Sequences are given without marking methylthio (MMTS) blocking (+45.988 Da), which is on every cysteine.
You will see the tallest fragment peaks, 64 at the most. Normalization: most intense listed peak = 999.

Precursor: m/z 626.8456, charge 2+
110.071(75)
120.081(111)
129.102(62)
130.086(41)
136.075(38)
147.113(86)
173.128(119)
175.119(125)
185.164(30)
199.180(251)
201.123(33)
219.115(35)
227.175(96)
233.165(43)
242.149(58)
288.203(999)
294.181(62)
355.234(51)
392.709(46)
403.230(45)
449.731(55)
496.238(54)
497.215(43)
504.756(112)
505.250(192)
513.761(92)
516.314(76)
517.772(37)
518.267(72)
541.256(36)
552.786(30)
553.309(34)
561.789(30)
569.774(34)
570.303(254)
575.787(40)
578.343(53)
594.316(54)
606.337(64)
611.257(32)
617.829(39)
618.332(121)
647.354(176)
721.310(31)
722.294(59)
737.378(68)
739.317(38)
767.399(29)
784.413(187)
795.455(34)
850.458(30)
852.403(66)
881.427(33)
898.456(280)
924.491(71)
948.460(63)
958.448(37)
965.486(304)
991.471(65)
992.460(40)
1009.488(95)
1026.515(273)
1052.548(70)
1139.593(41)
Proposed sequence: ILQNHMLDLR (prob. 99%)
Modified residues: none; Monoisotopic mass: 1251.6758 Da; Observed mass: 1251.677 Da
Identified fragments: 110.071: H immonium, 175.119: y1, 199.180: a2, 227.175: b2, 242.149: internal LQ, 288.203: y2, 355.234: b3, 392.709: y6++, 403.230: y3, 449.731: y7++, 497.215: internal HMLD, 504.756: y8-H2O++, 505.250: y8-NH3++, 513.761: y8++, 516.314: y4, 561.789: y9-NH3++, 570.303: y9++, 578.343: a5, 606.337: b5, 618.332: parent-NH3++, 647.354: y5, 737.378: b6, 784.413: y6, 850.458: b7, 881.427: y7-NH3, 898.456: y7, 948.460: b8-NH3, 965.486: b8, 1009.488: y8-NH3, 1026.515: y8, 1139.593: y9

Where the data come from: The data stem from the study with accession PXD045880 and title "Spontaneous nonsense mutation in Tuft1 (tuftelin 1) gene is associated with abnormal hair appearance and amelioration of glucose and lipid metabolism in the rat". The material is from Rattus norvegicus. Sample details: strain: BXH6 recombinant inbred; material: liver; genotype: wild type. The sample was digested using trypsin. Mass spectrometer: Orbitrap Exploris 480. Fragmentation method: HCD.